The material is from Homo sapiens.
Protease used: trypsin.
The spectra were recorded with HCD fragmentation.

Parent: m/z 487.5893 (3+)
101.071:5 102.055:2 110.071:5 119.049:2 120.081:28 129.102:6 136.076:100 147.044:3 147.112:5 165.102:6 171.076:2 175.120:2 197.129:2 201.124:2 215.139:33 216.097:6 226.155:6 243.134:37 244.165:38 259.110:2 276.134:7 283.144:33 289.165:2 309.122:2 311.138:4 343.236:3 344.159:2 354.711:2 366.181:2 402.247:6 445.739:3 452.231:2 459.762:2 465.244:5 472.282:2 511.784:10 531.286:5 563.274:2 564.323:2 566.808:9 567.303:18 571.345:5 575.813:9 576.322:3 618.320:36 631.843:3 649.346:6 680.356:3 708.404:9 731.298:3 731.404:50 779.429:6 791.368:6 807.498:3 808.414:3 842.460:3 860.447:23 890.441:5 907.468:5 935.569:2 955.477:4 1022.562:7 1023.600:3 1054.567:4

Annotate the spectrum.
147.112 y1 | 244.165 y2 | 343.236 y3 | 571.345 y5 | 708.404 y6 | 1022.562 y9 | 511.784 y9(2+) | 575.813 y10(2+) | 649.346 y11(2+) | 311.138 b2 | 129.102 y1-H2O | 226.155 y2-H2O | 566.808 y10-H2O(2+) | 567.303 y10-NH3(2+) | 283.144 a2 | 197.129 int(VP) | 216.097 int(QS) | 276.134 int(FQ) | 344.159 int(QSQ) | 465.244 int(VHVE) | 101.071 imm Q | 102.055 imm E | 110.071 imm H | 120.081 imm F | 136.076 imm Y

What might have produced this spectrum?
YFQSQVHVEVPK
Posterior probability: 99%

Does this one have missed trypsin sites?
It has none.

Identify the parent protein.
Cytosolic phospholipase A2 epsilon (PLA2G4E, Q3MJ16), residues 267 to 278.

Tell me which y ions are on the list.
y1, y2, y3, y5, y6, y9, y10 and y11.